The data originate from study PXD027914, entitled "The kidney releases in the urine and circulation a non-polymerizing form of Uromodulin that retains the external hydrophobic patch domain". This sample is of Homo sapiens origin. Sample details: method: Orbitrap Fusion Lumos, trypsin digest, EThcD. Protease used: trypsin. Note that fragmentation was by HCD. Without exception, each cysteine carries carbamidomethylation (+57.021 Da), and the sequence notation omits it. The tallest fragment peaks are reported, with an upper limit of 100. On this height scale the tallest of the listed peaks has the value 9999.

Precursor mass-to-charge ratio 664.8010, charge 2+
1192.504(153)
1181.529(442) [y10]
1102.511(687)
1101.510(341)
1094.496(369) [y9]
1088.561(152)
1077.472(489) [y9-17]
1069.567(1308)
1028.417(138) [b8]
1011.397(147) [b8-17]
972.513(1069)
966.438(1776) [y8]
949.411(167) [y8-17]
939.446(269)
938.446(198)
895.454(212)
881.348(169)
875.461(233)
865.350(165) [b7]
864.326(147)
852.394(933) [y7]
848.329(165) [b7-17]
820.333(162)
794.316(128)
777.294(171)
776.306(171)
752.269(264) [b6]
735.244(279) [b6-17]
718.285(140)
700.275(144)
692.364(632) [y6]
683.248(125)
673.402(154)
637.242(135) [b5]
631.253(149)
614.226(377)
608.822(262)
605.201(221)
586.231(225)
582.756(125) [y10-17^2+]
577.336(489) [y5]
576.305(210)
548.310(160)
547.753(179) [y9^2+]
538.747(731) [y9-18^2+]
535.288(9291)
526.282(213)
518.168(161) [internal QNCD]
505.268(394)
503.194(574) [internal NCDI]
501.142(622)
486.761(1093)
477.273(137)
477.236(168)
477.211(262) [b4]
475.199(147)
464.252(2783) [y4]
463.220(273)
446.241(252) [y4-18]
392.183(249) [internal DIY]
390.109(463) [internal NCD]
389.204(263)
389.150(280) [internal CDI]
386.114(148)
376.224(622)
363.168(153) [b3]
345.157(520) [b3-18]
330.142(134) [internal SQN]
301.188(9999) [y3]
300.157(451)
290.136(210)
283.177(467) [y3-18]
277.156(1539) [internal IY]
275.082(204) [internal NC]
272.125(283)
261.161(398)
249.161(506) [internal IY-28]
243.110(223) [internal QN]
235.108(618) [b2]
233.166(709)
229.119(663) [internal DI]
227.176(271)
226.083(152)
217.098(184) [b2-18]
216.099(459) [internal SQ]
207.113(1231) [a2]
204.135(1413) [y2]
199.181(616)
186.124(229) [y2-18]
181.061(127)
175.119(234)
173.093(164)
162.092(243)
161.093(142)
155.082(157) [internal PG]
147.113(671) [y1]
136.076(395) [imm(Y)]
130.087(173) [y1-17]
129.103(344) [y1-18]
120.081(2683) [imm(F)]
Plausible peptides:
1) FSQNCDIYPGK: 99%
Modified residues: only the fixed ones; Elemental formula: C58H85N15O19S; Theoretical neutral mass: 1327.5867 Da; Mass error: +0.6 ppm; Matched intensity: 59%; Bonds covered: 10 of 10; Taxon: Homo sapiens; Precursor neutral mass: 1327.587 Da